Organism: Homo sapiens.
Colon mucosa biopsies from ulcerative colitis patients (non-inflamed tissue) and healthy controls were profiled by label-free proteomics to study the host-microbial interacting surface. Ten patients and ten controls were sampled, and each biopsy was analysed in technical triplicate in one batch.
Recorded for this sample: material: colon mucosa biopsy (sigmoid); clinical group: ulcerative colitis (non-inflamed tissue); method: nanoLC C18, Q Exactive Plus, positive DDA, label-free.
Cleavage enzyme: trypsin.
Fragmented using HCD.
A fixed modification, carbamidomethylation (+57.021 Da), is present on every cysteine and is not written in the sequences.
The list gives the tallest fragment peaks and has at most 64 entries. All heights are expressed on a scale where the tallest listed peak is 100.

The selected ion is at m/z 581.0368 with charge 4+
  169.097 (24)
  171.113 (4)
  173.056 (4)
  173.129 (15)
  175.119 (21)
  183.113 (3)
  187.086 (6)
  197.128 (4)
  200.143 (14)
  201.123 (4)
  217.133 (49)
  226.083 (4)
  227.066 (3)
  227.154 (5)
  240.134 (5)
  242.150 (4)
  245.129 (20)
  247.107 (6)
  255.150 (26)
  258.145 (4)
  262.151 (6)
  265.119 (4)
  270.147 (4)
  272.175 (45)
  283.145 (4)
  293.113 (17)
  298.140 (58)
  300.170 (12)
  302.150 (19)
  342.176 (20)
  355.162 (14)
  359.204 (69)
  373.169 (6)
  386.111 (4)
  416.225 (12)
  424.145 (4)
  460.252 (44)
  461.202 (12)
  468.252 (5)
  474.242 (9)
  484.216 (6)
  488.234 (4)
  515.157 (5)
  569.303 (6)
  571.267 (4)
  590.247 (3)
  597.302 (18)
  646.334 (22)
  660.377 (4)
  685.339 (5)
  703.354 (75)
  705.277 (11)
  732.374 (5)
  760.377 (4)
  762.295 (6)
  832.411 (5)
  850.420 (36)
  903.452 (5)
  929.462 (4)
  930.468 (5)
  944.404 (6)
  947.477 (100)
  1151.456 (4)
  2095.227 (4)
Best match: WLPAEYEDGLSLPFGWTPSR, 99%
Modified residues: none | Molecular formula: C110H153N25O31 | Mass error: +0.7 ppm | Intensity explained: 77% | From protein: Eosinophil peroxidase (EPX, P11678) | Organism: Homo sapiens
Peak annotations:
int(PA)	169.097
int(GL)	171.113
int(DG)	173.056
int(LS-28)	173.129
y(1)	175.119
int(LS-18)	183.113
int(LS)	201.123
int(GLS-18)	240.134
y(2)-17	245.129
int(GLS)	258.145
y(2)	262.151
int(EY-28)	265.119
a(2)	272.175
int(EY)	293.113
int(PAE)	298.140
b(2)	300.170
int(PFG)	302.150
y(3)-17	342.176
y(3)	359.204
int(DGLS)	373.169
y(4)	460.252
int(PAEY)	461.202
b(4)	468.252
y(8)(2+)	474.242
int(PAEYE)	590.247
b(5)	597.302
y(5)	646.334
y(6)-18	685.339
y(6)	703.354
int(PAEYED)	705.277
a(6)	732.374
b(6)	760.377
y(7)-18	832.411
y(7)	850.420
y(8)-18	929.462
y(8)-18 M+1	930.468
y(8)	947.477